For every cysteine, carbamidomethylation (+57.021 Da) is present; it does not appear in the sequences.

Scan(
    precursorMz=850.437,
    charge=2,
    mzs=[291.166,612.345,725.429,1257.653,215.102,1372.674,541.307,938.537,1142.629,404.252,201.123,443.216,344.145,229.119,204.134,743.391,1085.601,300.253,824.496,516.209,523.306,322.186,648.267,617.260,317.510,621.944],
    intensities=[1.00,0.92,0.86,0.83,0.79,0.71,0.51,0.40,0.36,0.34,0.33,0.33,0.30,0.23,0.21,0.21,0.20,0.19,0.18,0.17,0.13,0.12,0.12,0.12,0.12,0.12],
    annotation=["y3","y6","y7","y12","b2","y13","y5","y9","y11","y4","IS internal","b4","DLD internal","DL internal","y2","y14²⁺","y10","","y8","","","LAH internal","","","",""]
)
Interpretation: VDLDN(deam)GFNVLAHISGK (confident)
Modifications: deamidation on N5 | Theoretical neutral mass: 1698.8577 Da | Intensity explained: 90% | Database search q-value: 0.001 | Stretches of unproven order: V1-D2, G15-K16

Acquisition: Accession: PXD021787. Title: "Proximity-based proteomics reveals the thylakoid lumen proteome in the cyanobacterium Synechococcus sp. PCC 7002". Species listed for the study: Synechococcus sp. and Picosynechococcus sp. PCC 7002. Sample conditions: strain: PCC 7002; material: cells; medium: A+ medium, 37 °C, continuous light; treatment: biotin-phenol 2.5 mM 30 min then H2O2 10 mM 1 min (APEX2 labelling); extract: streptavidin enrichment of biotinylated proteins, on-bead trypsin digest. For digestion, trypsin was used. For these measurements the instrument was Q Exactive HF-X. Processing: isotope clusters collapsed and converted to charge 1; other peaks left as measured.